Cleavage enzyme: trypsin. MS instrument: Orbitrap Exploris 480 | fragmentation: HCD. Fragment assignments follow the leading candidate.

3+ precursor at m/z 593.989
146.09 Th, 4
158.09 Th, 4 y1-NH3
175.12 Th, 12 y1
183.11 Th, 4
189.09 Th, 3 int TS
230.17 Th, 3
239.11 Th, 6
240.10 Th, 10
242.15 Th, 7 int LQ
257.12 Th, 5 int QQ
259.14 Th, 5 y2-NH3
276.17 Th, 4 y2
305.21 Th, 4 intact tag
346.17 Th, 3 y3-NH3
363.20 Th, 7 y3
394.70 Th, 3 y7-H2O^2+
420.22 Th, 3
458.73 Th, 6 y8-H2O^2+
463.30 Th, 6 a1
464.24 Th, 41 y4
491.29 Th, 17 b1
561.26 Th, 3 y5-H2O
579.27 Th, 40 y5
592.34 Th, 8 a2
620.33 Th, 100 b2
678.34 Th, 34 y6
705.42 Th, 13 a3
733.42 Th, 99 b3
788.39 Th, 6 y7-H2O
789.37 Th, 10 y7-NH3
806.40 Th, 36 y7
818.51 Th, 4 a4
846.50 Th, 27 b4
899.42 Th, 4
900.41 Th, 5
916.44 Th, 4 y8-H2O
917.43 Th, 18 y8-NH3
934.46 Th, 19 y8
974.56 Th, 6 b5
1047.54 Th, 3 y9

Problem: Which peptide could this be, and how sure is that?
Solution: {"(+304.21)-WELLQQVDTSTR": "secure"}